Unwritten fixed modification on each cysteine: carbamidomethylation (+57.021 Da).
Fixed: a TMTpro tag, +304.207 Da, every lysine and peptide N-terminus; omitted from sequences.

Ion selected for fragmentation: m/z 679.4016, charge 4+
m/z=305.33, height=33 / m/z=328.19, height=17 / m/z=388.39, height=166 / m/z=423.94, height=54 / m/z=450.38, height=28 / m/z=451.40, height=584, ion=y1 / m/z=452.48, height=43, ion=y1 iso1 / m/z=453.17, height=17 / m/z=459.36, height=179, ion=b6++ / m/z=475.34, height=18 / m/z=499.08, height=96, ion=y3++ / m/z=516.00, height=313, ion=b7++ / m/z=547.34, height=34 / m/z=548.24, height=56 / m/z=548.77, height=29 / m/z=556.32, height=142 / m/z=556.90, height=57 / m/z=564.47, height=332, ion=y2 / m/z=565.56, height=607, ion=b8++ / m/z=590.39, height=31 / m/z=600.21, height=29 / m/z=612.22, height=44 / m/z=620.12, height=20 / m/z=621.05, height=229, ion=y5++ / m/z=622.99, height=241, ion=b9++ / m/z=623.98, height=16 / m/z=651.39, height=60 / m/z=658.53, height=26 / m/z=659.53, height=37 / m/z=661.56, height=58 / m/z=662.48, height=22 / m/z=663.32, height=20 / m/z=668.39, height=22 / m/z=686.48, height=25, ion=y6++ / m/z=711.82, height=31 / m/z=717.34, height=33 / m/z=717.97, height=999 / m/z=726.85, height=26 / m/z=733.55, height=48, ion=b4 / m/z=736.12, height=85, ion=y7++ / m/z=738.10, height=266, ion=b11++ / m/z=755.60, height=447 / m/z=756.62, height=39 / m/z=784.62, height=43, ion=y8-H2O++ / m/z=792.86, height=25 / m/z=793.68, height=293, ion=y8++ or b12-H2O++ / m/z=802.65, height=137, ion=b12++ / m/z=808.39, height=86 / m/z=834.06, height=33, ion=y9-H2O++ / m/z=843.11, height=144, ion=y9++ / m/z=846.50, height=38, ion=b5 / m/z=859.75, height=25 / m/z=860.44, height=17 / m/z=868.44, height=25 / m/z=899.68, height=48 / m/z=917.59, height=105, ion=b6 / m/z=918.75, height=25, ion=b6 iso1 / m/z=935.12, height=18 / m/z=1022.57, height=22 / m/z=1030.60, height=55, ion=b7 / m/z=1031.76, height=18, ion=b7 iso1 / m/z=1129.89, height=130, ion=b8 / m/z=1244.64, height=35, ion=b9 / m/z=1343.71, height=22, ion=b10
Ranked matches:
* LADELALVDVMEDKLK - 0.99
Modifications: only the fixed ones
Elemental formula: C103[13C]21H211N21[15N]6O36S
Calculated monoisotopic mass: 2713.5757 Da
Error: +0.6 ppm
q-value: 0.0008
Species: Mus musculus

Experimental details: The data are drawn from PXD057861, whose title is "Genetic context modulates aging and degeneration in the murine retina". Species: Mus musculus. Recorded for this sample: material: retina; mixed conditions: nine mouse strains at 4, 12 and 18 months, both sexes, plus pooled carrier channel. The proteins were cleaved with trypsin. Fragmentation: CID; instrument: Orbitrap Eclipse. Low-resolution MS/MS; allow 0.5 m/z on fragment masses.